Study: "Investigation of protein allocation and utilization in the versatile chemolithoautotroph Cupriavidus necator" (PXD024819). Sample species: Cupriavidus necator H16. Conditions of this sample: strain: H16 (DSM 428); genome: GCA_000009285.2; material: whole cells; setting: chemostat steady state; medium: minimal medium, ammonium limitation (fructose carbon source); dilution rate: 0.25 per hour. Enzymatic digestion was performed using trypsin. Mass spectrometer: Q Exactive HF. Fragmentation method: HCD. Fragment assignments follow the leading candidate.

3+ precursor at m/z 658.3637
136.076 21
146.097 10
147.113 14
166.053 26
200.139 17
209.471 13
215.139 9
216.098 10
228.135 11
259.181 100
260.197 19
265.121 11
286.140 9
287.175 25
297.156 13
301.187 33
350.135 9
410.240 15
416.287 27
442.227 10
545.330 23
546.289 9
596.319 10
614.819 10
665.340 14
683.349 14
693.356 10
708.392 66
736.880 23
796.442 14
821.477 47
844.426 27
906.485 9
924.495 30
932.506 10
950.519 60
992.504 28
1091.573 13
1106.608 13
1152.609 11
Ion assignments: y1 147.113, y2 260.197, y4 416.287, y5 545.330, y6 708.392, y7 821.477, y8 950.519, y10 1106.608, b5 596.319, b6 683.349, b7 796.442, b9 924.495, b11 1152.609, y8-H2O 932.506, b6-H2O 665.340, b9-H2O 906.485, int. AGV 228.135, int. GVE 286.140, int. PQA 297.156, int. YEG 350.135, int. PQAL 410.240, imm(Y) 136.076
Likeliest peptide: WPQALSLAGVEIYEGVLK
Certainty: high
Close rivals: none in contention
Calculated mass: 1972.0670 Da
From protein: Amino acid aldolase or racemase (H16_B1211, Q0K1X3)
Residues: 196-213
Observed mass: 1972.069 Da
Residues the ladder does not order: W1-L5, G15-V16